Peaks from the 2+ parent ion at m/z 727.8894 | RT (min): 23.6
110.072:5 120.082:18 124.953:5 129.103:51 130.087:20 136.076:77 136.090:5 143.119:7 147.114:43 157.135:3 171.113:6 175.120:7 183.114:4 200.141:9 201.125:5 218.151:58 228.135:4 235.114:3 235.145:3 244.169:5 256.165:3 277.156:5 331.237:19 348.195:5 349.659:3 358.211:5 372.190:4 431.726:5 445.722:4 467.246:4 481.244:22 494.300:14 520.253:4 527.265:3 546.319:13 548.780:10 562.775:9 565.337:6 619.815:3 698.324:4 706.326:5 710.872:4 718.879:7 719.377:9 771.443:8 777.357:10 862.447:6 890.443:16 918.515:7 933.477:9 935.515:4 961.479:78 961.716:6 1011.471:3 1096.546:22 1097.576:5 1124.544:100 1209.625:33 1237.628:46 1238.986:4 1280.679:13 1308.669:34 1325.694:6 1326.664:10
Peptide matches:
1. FTDRGEALAYLAK [0.99]
Modified residues: none
Monoisotopic mass: 1453.7565 Da
Mass error: +5.3 ppm
Share of listed intensity explained: 79%
Backbone bonds with an ion: 9 of 12
Measured neutral mass: 1453.764 Da
Order not shown by the fragments: F1-D3, G5-E6
Peak identities:
120.082: Imm-F
129.103: y1-H2O
130.087: y1-NH3
136.076: Imm-Y
147.114: y1
200.141: y2-H2O
201.125: y2-NH3
218.151: y2
256.165: ALA internal
277.156: YL internal
331.237: y3
348.195: LAY internal
445.722: b8++
481.244: b9++
494.300: y4
520.253: b4
546.319: y10++
562.775: b10++
565.337: y5
706.326: b6
718.879: precursor-H2O++
719.377: precursor-NH3++
777.357: b7
862.447: a8
890.443: b8
935.515: y9
961.479: b9
1096.546: a10
1124.544: b10
1237.628: b11
1280.679: a12
1308.669: b12

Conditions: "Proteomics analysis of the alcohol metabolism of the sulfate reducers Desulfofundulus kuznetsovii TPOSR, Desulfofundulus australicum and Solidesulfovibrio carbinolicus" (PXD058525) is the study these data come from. Sample conditions: material: cells; genotype: wild type; treatment: electron donor: ethanol; dose: 20 mM; medium: sulfate basal medium with cobalt and vitamin B12; time: mid-exponential phase. The protein sample was treated with trypsin for digestion. Which instrument and fragmentation? Orbitrap Exploris 480 and HCD.